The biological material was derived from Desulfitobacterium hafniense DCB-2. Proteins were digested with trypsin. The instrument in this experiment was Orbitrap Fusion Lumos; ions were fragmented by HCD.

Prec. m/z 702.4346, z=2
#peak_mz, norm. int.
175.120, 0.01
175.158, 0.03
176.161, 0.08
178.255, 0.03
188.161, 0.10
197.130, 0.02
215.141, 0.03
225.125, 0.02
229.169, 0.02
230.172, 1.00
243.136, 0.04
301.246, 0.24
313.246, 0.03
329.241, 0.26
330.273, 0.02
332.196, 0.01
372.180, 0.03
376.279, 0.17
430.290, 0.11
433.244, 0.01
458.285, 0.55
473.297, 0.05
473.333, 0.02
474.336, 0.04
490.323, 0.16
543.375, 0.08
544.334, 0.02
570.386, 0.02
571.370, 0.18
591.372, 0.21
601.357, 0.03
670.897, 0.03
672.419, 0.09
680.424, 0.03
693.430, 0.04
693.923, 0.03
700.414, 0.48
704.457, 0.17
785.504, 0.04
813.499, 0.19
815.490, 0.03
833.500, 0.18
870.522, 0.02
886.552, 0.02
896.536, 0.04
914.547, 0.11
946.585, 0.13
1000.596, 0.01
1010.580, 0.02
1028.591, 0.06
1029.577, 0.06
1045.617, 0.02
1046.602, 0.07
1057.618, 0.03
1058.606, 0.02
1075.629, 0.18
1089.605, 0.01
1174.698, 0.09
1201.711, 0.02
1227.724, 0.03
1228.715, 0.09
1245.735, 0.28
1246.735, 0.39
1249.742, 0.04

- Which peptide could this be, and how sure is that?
  (+229.16)-VEIELTNK(+229.16)
P(correct): 99%
Alternatives: nothing close

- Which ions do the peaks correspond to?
  int(LT-18) at 197.130; int(LT) at 215.141; int(EI-18) at 225.125; whole tag at 230.172; int(EI) at 243.136; a1 at 301.246; b1 at 329.241; int(EIE) at 372.180; y1 at 376.279; a2 at 430.290; b2 at 458.285; y2-17 at 473.297; y2 at 490.323; a3 at 543.375; b3 at 571.370; y3 at 591.372; a4 at 672.419; prec-18^2+ at 693.430; prec-17^2+ at 693.923; b4 at 700.414; y4 at 704.457; a5 at 785.504; b5 at 813.499; y5-18 at 815.490; y5 at 833.500; a6 at 886.552; b6-18 at 896.536; b6 at 914.547; y6 at 946.585; a7 at 1000.596; b7-18 at 1010.580; b7 at 1028.591; y7-18 at 1057.618; y7-17 at 1058.606; y7 at 1075.629

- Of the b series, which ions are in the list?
  b1, b2, b3, b4, b5, b6 and b7.

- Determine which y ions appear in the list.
  y1, y2, y3, y4, y5, y6 and y7.